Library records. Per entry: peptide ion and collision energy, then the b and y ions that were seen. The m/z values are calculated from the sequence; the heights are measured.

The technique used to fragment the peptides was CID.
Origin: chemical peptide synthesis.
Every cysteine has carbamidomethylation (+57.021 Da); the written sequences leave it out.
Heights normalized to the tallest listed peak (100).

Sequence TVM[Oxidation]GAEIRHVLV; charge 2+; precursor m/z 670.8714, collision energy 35
201.123;1 <b2>
231.170;2 <y2>
330.239;2 <y3>
348.159;2 <b3>
405.180;2 <b4>
437.726;1 <b8^2>
467.298;5 <y4>
476.217;1 <b5>
497.296;3 <y9^2>
506.256;25 <b9^2>
555.790;53 <b10^2>
570.813;49 <y10^2>
605.260;5 <b6>
612.332;100 <b11^2>
620.348;4 <y11^2>
623.399;14 <y5>
718.344;1 <b7>
736.483;8 <y6>
865.525;7 <y7>
874.445;5 <b8>
936.562;2 <y8>
993.584;12 <y9>
1011.504;8 <b9>
1110.572;3 <b10>
1140.619;4 <y10>
1223.656;1 <b11>

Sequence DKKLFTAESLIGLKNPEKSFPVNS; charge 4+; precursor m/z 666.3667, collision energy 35
220.093;5 <y2>
243.158;1 <b4^2>
244.129;2 <b2>
245.146;1 <b6^3>
268.825;1 <b7^3>
311.840;1 <b8^3>
319.161;1 <y3>
367.216;1 <b6^2>
372.224;2 <b3>
416.214;5 <y4>
416.219;5 <y11^3>
416.240;5 <b11^3>
435.247;1 <b12^3>
454.230;3 <y8^2>
467.256;5 <b8^2>
472.921;2 <y13^3>
472.941;2 <b13^3>
485.308;3 <b4>
502.756;6 <y9^2>
510.616;7 <y14^3>
510.772;7 <b9^2>
548.310;4 <y15^3>
563.282;2 <y5>
567.314;33 <b10^2>
577.321;6 <y16^3>
586.005;3 <b16^3>
620.335;5 <y17^3>
623.825;64 <y11^2>
623.856;64 <b11^2>
629.019;16 <b17^3>
632.377;16 <b5>
644.014;9 <y18^3>
650.314;10 <y6>
652.366;21 <b12^2>
671.717;2 <b18^3>
677.697;1 <y19^3>
680.367;5 <y12^2>
700.728;14 <b19^3>
708.878;56 <y13^2>
708.909;56 <b13^2>
726.720;2 <y20^3>
733.424;5 <b6>
749.751;12 <b20^3>
764.414;4 <y21^3>
765.420;41 <y14^2>
772.956;17 <b14^2>
778.409;9 <y7>
782.102;3 <b21^3>
804.461;23 <b7>
807.113;9 <y22^3>
815.125;100 <b22^3>
821.962;9 <y15^2>
829.977;8 <b15^2>
865.478;11 <y16^2>
878.504;4 <b16^2>
907.452;2 <y8>
929.999;3 <y17^2>
933.504;5 <b8>
943.025;6 <b17^2>
965.518;2 <y18^2>
1004.505;4 <y9>
1007.073;2 <b18^2>
1020.536;1 <b9>
1050.589;1 <b19^2>
1089.576;1 <y20^2>
1118.548;2 <y10>
1124.123;2 <b20^2>
1133.620;2 <b10>
1210.165;1 <y22^2>
1222.183;1 <b22^2>
1246.643;1 <y11>
1246.704;1 <b11>
1303.726;1 <b12>
1416.748;1 <y13>
1416.810;1 <b13>

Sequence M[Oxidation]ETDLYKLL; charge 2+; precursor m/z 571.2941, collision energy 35
245.186;14 <y2>
277.085;8 <b2>
325.218;1 <y5^2>
373.281;11 <y3>
378.133;3 <b3>
433.255;2 <y7^2>
449.205;13 <b7^2>
493.160;6 <b4>
505.747;100 <b8^2>
536.344;12 <y4>
606.244;5 <b5>
649.428;4 <y5>
764.455;5 <y6>
769.307;11 <b6>
865.503;7 <y7>
897.402;26 <b7>
994.546;1 <y8>
1010.486;13 <b8>